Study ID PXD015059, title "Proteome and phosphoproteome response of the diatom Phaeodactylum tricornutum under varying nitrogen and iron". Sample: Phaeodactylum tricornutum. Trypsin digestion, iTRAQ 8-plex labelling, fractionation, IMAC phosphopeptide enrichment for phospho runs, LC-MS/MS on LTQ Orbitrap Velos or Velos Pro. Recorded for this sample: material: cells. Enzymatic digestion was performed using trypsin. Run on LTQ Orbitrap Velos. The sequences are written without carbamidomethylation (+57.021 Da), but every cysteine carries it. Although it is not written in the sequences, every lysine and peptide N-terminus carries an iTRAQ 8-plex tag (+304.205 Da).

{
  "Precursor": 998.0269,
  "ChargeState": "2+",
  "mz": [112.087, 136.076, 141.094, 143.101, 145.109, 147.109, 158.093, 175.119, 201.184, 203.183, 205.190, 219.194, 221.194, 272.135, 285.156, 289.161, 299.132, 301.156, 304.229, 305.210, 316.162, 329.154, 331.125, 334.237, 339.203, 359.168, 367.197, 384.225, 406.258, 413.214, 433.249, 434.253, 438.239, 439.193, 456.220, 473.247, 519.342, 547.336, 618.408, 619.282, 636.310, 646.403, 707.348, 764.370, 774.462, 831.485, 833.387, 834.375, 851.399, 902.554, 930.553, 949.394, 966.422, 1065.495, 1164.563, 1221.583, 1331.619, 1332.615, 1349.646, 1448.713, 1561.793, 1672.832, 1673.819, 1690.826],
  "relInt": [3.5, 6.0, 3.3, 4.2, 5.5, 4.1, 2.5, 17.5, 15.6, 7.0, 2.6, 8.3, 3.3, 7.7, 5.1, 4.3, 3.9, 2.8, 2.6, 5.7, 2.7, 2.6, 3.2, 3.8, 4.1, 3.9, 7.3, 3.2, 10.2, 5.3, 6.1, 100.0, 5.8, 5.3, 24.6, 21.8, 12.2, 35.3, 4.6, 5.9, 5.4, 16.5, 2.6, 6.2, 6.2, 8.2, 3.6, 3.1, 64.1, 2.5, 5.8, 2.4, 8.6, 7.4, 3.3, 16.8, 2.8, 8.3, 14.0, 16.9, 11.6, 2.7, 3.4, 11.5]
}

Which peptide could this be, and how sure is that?
1) EIVQGVVDSGAYPSNR (confident, 99%)

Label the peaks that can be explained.
y1+ at 175.119; y2+ at 289.161; y4+ at 473.247; y5+ at 636.310; y6+ at 707.348; y7+ at 764.370; y8+ at 851.399; y9+ at 966.422; y10+ at 1065.495; y11+ at 1164.563; y12+ at 1221.583; y13+ at 1349.646; y14+ at 1448.713; y15+ at 1561.793; b1+ at 434.253; b2+ at 547.336; b3+ at 646.403; b4+ at 774.462; b5+ at 831.485; b6+ at 930.553; y1-NH3+ at 158.093; y2-NH3+ at 272.135; y3-NH3+ at 359.168; y4-NH3+ at 456.220; y5-NH3+ at 619.282; y8-H2O+ at 833.387; y8-NH3+ at 834.375; y9-NH3+ at 949.394; y13-H2O+ at 1331.619; y13-NH3+ at 1332.615; a1+ at 406.258; a2+ at 519.342; a3+ at 618.408; a6+ at 902.554; int VQG at 285.156; int PSN at 299.132; int DSGA at 331.125; int VQGV at 384.225; imm. R-NH3 at 112.087; imm. Y at 136.076; intact tag at 305.210

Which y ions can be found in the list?
y1, y2, y4, y5, y6, y7, y8, y9, y10, y11, y12, y13, y14 and y15.

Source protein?
NADH:flavin oxidoreductase/NADH oxidase N-terminal domain-containing protein (PHATRDRAFT_bd356, B7S3M6), residues 222 to 237.